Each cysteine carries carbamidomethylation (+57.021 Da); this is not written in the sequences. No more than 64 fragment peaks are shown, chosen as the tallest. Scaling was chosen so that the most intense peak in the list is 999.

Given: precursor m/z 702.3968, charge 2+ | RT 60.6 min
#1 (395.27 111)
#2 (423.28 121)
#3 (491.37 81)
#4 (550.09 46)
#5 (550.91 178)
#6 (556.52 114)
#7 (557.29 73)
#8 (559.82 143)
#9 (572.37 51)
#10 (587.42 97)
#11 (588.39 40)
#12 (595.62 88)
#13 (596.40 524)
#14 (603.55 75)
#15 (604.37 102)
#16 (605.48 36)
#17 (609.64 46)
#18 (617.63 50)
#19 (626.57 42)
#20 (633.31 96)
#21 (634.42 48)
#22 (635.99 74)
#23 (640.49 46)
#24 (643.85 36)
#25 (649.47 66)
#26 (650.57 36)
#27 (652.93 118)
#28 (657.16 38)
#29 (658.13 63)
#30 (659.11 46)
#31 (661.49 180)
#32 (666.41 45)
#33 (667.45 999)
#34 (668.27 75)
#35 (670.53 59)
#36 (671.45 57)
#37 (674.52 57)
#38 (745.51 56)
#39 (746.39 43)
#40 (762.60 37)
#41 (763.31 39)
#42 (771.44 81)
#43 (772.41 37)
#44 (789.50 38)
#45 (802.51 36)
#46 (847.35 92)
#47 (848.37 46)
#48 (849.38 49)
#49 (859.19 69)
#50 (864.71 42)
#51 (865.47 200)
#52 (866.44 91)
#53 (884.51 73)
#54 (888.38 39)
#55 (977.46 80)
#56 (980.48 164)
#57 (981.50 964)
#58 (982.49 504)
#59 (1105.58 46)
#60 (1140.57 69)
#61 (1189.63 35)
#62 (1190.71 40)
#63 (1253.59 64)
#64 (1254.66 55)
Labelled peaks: 667.45: y5-NH3, 981.50: y8, 982.49: y8 iso1, 550.91: y9-H2O++, 559.82: y9++, 423.28: b4, 556.52: y4, 395.27: a4, 633.31: b6, 595.62: y10++, 491.37: y8++, 771.44: y6, 977.46: b9, 668.27: y5-NH3 iso1, 884.51: y7, 1140.57: b10, 1253.59: b11, 1254.66: b11 iso1, 634.42: b6 iso1, 666.41: y5-H2O, 772.41: y6 iso1, 1189.63: y10
Leading candidate: TLAHPISQEYLK(+4), probability 99%
Modifications: a SILAC label on K12
Molecular formula: C64H98[2H]4N16O19
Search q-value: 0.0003
Residues the ladder does not order: T1-L2, S7-Q8

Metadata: Derived from Homo sapiens. SILAC-labelled (light/medium/heavy) RPE-1 cells lysed in NP40 buffer; GFP nanotrap immunoisolation; pooled beads eluted in LDS buffer; SDS-PAGE separation; LC-MS/MS on LTQ Orbitrap Velos. Sample details: strain: RPE-1; material: cell lysate; extract: GFP nanotrap immunoprecipitation; silac channels: GFP (light), GFP-SNX3 (medium), GFP-SNX12 (heavy). The digest was prepared with trypsin. Instrument = LTQ Orbitrap Velos; fragmentation = CID. Fragments were measured at unit resolution, so match them within 0.5 m/z.